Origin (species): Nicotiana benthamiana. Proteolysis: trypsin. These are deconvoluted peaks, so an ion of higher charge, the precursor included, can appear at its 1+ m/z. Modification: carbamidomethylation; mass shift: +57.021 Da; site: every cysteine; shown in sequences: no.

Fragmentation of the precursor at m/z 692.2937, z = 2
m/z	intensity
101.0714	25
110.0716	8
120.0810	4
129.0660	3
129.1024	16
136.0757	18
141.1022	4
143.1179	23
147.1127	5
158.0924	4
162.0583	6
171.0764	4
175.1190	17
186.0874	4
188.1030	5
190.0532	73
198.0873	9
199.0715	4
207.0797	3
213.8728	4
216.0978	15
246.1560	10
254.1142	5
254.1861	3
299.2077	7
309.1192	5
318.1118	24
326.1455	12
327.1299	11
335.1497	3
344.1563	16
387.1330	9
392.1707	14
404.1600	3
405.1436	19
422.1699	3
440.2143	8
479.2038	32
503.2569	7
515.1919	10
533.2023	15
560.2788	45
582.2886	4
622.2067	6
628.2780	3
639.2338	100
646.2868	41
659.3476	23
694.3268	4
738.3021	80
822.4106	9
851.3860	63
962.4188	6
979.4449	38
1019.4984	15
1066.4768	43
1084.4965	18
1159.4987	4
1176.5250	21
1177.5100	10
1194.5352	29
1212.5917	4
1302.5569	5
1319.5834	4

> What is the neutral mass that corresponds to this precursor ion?
1382.573 Da, found by subtracting 1.00728 from the m/z and multiplying the difference by 2.

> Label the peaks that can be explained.
mz,ion
175.1190,y(1) +R
335.1497,y(2) +C
392.1707,y(3) +G
479.2038,y(4) +S
639.2338,y(5) +C
738.3021,y(6) +V
851.3860,y(7) +L
979.4449,y(8) +Q
1066.4768,y(9) +S
1194.5352,y(10) +Q
190.0532,b(1) +[Acetyl]-M[Oxidation]
318.1118,b(2) +Q
405.1436,b(3) +S
533.2023,b(4) +Q
646.2868,b(5) +L
158.0924,y(1)-NH3
622.2067,y(5)-NH3
962.4188,y(8)-NH3
1176.5250,y(10)-H2O
1177.5100,y(10)-NH3
254.1142,b(2)-CH4SO
387.1330,b(3)-H2O
515.1919,b(4)-H2O
582.2886,b(5)-CH4SO
628.2780,b(5)-H2O
162.0583,a(1)
188.1030,int(QS-CO)
198.0873,int(QS-H2O)
216.0978,int(QS)
326.1455,int(QSQ-H2O)
344.1563,int(QSQ)
404.1600,int(VCSG)
101.0714,imm Q

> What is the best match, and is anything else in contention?
[Acetyl]-M[Oxidation]QSQLVCSGCR
Posterior probability: 99%